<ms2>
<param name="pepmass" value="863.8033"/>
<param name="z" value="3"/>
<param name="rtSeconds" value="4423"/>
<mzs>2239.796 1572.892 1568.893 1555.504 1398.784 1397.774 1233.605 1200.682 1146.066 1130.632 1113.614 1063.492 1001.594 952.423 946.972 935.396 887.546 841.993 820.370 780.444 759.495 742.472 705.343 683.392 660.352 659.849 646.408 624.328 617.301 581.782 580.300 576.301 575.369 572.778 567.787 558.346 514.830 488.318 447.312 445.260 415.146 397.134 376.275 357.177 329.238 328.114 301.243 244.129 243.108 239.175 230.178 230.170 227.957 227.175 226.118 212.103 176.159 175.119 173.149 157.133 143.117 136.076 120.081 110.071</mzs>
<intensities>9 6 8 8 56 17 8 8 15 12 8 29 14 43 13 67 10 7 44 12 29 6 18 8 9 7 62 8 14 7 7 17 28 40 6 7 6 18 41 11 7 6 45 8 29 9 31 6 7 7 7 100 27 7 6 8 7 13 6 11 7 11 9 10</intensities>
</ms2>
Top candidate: TNMEDDK(tmt)VALLENQLAQAK(tmt) (confident, 99%)
Molecular formula: C105[13C]8H191N27[15N]2O37S | Error: -0.2 ppm | Bonds covered: 11 of 18 | Precursor neutral mass: 2588.388 Da
Interpreted peaks: intact tag = 230.170, y4 = 646.408, y1 = 376.275, y2 = 447.312, b8-H2O++ = 572.778, y5 = 759.495, b7 = 1063.492, y3 = 575.369, y7 = 1001.594, b9++ = 617.301, y8 = 1130.632, y6 = 887.546, y8-NH3 = 1113.614, b9 = 1233.605, internal LEN = 357.177, y3-NH3 = 558.346, b8++ = 581.782, y5-NH3 = 742.472

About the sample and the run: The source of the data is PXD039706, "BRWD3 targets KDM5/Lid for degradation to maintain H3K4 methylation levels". Taxonomy: Drosophila melanogaster. Experimental condition: material: embryos; time: 18-24 h after egg laying; extract: anti-HA immunoprecipitation; mixed conditions: BRWD3-HA IP and Oregon-R control IP, 3 replicates each. Digested with trypsin. Instrument: Orbitrap Fusion (fragmentation by HCD).